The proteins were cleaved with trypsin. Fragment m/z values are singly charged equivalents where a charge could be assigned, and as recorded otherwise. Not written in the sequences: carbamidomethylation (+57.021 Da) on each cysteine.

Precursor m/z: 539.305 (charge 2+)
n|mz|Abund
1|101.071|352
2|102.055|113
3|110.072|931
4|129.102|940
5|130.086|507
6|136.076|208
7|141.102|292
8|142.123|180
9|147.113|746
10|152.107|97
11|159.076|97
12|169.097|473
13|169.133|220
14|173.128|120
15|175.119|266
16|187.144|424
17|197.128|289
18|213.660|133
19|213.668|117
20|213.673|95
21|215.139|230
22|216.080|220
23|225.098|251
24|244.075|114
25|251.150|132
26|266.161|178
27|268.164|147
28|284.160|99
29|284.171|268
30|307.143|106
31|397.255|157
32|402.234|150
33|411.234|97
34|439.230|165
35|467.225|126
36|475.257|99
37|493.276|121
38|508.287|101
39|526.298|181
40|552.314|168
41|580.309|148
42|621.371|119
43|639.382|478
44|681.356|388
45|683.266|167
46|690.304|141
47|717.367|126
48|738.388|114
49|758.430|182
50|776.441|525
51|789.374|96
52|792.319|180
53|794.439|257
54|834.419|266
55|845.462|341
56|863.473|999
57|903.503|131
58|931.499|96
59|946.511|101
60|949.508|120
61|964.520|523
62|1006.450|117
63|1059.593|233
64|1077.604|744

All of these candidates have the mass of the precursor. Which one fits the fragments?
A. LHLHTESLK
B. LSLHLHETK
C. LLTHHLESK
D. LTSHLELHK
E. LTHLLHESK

LTSHLELHK (D).

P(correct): 99%
Peaks accounted for: 863.473 = y7, 129.102 = y1-H2O, 110.072 = imm(H), 147.113 = y1, 1077.604 = parent, 776.441 = y6, 964.520 = y8, 130.086 = y1-NH3, 639.382 = y5, 187.144 = a2, 681.356 = b6, 845.462 = y7-H2O, 197.128 = b2-H2O, 284.171 = y2, 794.439 = b7, 225.098 = internal SH, 215.139 = b2, 758.430 = y6-H2O, 526.298 = y4, 266.161 = y2-H2O, 552.314 = b5, 439.230 = b4, 397.255 = y3, 251.150 = internal HL, 903.503 = a8, 467.225 = internal SHLE, 493.276 = internal HLEL, 621.371 = y5-H2O, 102.055 = imm(E), 508.287 = y4-H2O, 946.511 = y8-H2O, 284.160 = b3-H2O, 411.234 = a4, 931.499 = b8